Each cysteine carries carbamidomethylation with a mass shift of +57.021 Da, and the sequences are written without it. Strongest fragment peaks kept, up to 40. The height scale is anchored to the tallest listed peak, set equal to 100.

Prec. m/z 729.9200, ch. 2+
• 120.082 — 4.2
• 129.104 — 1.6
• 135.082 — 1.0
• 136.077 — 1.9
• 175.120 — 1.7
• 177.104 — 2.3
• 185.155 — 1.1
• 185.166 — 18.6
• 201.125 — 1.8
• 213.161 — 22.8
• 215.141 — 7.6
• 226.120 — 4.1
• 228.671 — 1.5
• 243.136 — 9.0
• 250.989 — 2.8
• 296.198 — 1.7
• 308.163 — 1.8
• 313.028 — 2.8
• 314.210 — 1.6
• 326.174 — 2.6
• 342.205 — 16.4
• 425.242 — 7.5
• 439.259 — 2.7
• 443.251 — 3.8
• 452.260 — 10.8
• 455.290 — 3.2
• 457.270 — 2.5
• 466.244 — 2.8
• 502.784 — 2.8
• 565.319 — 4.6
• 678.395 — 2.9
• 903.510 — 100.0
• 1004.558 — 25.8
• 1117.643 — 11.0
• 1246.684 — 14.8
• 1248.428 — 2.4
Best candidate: VLELTPQIVQYR - 0.90
Modifications: none; Formula: C67H111N17O19; Bond coverage: 8 of 11; From protein: Transcription termination factor 2, mitochondrial (MTERF2, Q49AM1)
Fragment assignments:
136.077	imm(Y)
175.120	y1
185.166	a2
213.161	b2
215.141	int. LT
226.120	int. PQ
243.136	int. LE
314.210	a3
342.205	b3
452.260	y7++
455.290	b4
457.270	int. LELT
466.244	y3
502.784	y8++
565.319	y4
678.395	y5
903.510	y7
1004.558	y8
1117.643	y9
1246.684	y10

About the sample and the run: Species sampled: Homo sapiens. Fragmented by HCD.